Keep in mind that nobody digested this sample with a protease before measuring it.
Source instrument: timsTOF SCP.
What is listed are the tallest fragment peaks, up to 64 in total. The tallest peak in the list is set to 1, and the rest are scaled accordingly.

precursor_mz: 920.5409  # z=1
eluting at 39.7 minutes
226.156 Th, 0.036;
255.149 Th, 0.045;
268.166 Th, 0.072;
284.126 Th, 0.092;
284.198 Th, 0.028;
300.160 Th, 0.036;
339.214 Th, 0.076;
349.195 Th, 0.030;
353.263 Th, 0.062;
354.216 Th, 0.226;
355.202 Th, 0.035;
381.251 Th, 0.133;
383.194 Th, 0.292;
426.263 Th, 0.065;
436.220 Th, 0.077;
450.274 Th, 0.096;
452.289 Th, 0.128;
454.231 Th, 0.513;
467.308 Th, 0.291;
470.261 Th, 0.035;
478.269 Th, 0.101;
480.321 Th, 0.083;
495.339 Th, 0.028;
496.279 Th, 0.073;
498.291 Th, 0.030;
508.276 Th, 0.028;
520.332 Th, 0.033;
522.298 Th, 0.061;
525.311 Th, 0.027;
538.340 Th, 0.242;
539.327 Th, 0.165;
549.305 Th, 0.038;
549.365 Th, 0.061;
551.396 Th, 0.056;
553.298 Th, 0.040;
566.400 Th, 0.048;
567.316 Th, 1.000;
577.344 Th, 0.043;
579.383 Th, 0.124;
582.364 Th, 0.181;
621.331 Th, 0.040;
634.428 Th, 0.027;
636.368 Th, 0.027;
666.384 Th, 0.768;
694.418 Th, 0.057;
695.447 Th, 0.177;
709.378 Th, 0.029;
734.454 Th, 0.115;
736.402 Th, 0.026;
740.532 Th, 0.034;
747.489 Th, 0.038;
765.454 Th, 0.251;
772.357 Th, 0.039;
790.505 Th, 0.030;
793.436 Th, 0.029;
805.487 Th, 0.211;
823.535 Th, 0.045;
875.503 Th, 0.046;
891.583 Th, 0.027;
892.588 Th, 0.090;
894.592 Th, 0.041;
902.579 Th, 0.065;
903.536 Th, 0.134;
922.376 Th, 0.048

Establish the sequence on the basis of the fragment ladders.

The precursor, m/z 920.5409 with charge state 1+, has neutral mass 919.534 Da.

y ions, from the C-terminus, starting at water plus a proton (19.018):
y2 255.149: +236.131 = possibly H + V (order not shown)
y3 354.216: +99.067 = V
y4 467.308: +113.092 = L/I
y5 538.340: +71.032 = A
y7 734.454: +196.114 = possibly P + V (order not shown)
y8 805.487: +71.033 = A
Subtract the last y ion from the whole peptide (MH+): 115.05 = D

From a start of one proton (1.007), the b ions read from the N-terminal end:
b 284.126: +283.119 = possibly P + W (order not shown)
b 383.194: +99.068 = V
b 454.231: +71.037 = A
b 567.316: +113.085 = L/I
b 666.384: +99.068 = V
b 765.454: +99.070 = V
The whole peptide (MH+ - H2O) lies 137.08 above the last b ion, matching H

Joining the ladders at b 284.126 and y 734.454: 97.03 = P

For the matched peptide, DAPVALVVH, the calculated mass is 919.513 Da. These steps cannot tell L from I.

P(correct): 0.90
Ion assignments: 255.15 y2; 354.22 y3; 467.31 y4; 538.34 y5; 734.45 y7; 805.49 y8; 284.13 b3; 383.19 b4; 454.23 b5; 567.32 b6; 666.38 b7; 765.45 b8; 436.22 b5-H2O; 549.31 b6-H2O; 355.20 a4; 539.33 a6; 268.17 int(APV); 284.20 int(VAL); 381.25 int(PVAL); 480.32 int(PVALV); 579.38 int(PVALVV)